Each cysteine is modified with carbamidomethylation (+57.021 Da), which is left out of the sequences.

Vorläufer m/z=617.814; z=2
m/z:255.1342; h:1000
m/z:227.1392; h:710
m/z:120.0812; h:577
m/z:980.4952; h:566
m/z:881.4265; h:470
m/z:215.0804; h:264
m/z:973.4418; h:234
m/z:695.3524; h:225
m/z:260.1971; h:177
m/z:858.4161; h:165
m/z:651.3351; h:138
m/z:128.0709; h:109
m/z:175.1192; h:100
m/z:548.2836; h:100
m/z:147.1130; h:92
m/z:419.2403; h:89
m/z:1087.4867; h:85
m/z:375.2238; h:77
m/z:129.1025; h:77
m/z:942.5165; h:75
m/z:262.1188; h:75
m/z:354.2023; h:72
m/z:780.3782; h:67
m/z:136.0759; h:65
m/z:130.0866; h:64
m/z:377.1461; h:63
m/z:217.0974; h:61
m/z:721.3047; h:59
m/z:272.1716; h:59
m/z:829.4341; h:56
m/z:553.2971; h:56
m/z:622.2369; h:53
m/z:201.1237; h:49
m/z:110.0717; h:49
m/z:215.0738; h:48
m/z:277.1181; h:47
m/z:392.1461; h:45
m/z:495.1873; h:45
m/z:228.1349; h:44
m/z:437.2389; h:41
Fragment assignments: 120.0812 (immonium F) | 129.1025 (y1-18) | 130.0866 (y1-17) | 147.1130 (y1) | 201.1237 (VT internal) | 227.1392 (a2) | 255.1342 (b2) | 260.1971 (y2) | 277.1181 (EF internal) | 354.2023 (b3) | 375.2238 (y3) | 392.1461 (FED internal) | 437.2389 (b4-18) | 651.3351 (y5) | 780.3782 (y6) | 881.4265 (y7) | 980.4952 (y8)
Ranked matches:
1) (+26)-VEVTEFEDIK (leaning, 80%)

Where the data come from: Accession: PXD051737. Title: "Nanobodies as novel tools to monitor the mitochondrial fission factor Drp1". In terms of species, the sample is from Homo sapiens. The protein sample was treated with trypsin for digestion. Acquired on Q Exactive HF. Where isotope peaks gave a fragment's charge, it was converted to its singly charged m/z.